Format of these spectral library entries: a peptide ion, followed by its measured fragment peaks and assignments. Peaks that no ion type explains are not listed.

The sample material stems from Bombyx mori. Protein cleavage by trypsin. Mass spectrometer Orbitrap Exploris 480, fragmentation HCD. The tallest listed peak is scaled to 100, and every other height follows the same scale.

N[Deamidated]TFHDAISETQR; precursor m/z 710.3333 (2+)
mz=919.455 | I=100 | annotation=y8; mz=175.120 | I=89 | annotation=y1; mz=804.427 | I=86 | annotation=y7
mz=620.305 | I=85 | annotation=y5; mz=733.390 | I=43 | annotation=y6; mz=473.217 | I=40 | annotation=a4
mz=404.232 | I=36 | annotation=y3; mz=217.083 | I=33 | annotation=b2; mz=501.213 | I=33 | annotation=b4
mz=616.238 | I=32 | annotation=b5; mz=528.761 | I=31 | annotation=y9^2; mz=687.276 | I=21 | annotation=b6
mz=189.088 | I=19 | annotation=a2; mz=1056.515 | I=18 | annotation=y9; mz=387.197 | I=17 | annotation=y3-NH3
mz=533.272 | I=13 | annotation=y4; mz=158.094 | I=13 | annotation=y1-NH3; mz=199.073 | I=13 | annotation=b2-H2O
mz=346.143 | I=12 | annotation=b3-H2O; mz=303.183 | I=10 | annotation=y2; mz=800.368 | I=8 | annotation=b7
Match confidence: 0.98

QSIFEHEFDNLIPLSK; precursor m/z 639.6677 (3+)
mz=444.285 | I=100 | annotation=y4; mz=234.146 | I=52 | annotation=y2; mz=1230.512 | I=18 | annotation=b10-NH3
mz=615.267 | I=16 | annotation=b10-H2O^2; mz=298.178 | I=15 | annotation=PLS internal; mz=557.371 | I=15 | annotation=y5
mz=211.145 | I=15 | annotation=IP internal; mz=183.150 | I=13 | annotation=IP-CO internal; mz=216.135 | I=12 | annotation=y2-H2O
mz=587.288 | I=11 | annotation=b5-H2O; mz=347.232 | I=10 | annotation=y3; mz=854.373 | I=10 | annotation=b7-NH3
mz=362.676 | I=8 | annotation=b6-H2O^2; mz=198.089 | I=8 | annotation=b2-H2O; mz=267.110 | I=8 | annotation=EH internal
mz=1343.600 | I=8 | annotation=b11-NH3; mz=426.275 | I=8 | annotation=y4-H2O; mz=427.198 | I=7 | annotation=b7-H2O^2
mz=558.249 | I=7 | annotation=b9-H2O^2; mz=1116.468 | I=7 | annotation=b9-NH3; mz=216.100 | I=6 | annotation=b2
mz=672.310 | I=6 | annotation=b11-NH3^2; mz=725.332 | I=6 | annotation=b6-NH3; mz=1001.453 | I=6 | annotation=b8-NH3
mz=200.141 | I=6 | annotation=NL-CO internal; mz=899.513 | I=6 | annotation=y8; mz=671.815 | I=6 | annotation=b11-H2O^2
mz=222.645 | I=5 | annotation=y4^2; mz=228.136 | I=5 | annotation=NL internal; mz=188.105 | I=5 | annotation=a2
mz=1000.467 | I=4 | annotation=b8-H2O; mz=414.181 | I=4 | annotation=FEH internal; mz=311.174 | I=4 | annotation=b3-H2O
mz=543.224 | I=4 | annotation=FEHE internal; mz=1229.535 | I=4 | annotation=b10-H2O; mz=670.453 | I=4 | annotation=y6
mz=1046.600 | I=4 | annotation=y9; mz=199.072 | I=4 | annotation=b2-NH3; mz=201.125 | I=3 | annotation=SI internal
mz=230.079 | I=3 | annotation=DN internal; mz=173.130 | I=3 | annotation=SI-CO internal; mz=249.099 | I=3 | annotation=EH-H2O internal
mz=724.345 | I=3 | annotation=b6-H2O; mz=312.157 | I=3 | annotation=b3-NH3; mz=784.496 | I=3 | annotation=y7
mz=202.084 | I=3 | annotation=DN-CO internal; mz=529.204 | I=2 | annotation=HEFD internal; mz=1175.646 | I=2 | annotation=y10
Match confidence: 0.99